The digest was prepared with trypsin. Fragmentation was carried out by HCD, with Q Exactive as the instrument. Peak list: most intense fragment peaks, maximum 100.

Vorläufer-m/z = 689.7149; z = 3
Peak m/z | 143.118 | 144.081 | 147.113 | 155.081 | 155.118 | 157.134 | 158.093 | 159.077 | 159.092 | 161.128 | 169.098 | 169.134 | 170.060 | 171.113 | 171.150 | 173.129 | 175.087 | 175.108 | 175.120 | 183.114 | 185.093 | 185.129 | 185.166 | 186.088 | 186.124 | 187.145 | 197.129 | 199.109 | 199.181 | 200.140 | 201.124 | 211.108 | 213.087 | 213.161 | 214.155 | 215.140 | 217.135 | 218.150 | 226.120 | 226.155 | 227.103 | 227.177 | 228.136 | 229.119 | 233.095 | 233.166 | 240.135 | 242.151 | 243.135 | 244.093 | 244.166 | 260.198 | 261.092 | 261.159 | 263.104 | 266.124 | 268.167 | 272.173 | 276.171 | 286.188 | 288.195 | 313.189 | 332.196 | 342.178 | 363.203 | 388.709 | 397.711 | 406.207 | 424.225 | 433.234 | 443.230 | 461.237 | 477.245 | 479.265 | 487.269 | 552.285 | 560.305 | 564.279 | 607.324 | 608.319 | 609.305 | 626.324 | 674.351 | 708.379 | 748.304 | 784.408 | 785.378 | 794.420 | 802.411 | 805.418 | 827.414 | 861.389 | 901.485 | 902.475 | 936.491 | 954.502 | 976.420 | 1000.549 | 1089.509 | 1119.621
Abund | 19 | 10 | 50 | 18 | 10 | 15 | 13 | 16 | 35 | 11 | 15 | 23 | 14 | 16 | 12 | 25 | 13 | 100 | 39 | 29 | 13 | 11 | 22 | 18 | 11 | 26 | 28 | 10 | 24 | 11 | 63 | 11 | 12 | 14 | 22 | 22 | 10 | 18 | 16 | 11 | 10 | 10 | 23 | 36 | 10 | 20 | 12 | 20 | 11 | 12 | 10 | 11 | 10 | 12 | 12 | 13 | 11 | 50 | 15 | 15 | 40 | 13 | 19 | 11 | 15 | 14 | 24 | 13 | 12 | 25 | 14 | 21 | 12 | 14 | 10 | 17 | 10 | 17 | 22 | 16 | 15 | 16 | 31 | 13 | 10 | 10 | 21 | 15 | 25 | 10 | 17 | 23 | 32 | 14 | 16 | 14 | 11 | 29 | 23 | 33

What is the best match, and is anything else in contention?
  QIAANAGVSAAIVVQNVENAK	99%

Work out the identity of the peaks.
y1 = 147.11, y2-H2O = 200.14, y2-NH3 = 201.12, a2 = 214.16, y2 = 218.15, AGV internal = 228.14, b2 = 242.15, b3 = 313.19, y3 = 332.20, VQN internal = 342.18, y4-H2O = 443.23, y4 = 461.24, b6-NH3 = 552.29, y5 = 560.31, b7-H2O = 608.32, b7-NH3 = 609.31, b7 = 626.32, y6 = 674.35, b8-NH3 = 708.38, y7-H2O = 784.41, y7-NH3 = 785.38, b9-H2O = 794.42, y7 = 802.41, y8 = 901.49, b11-H2O = 936.49, b11 = 954.50, y9 = 1000.55

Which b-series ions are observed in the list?
b2, b3, b7 and b11.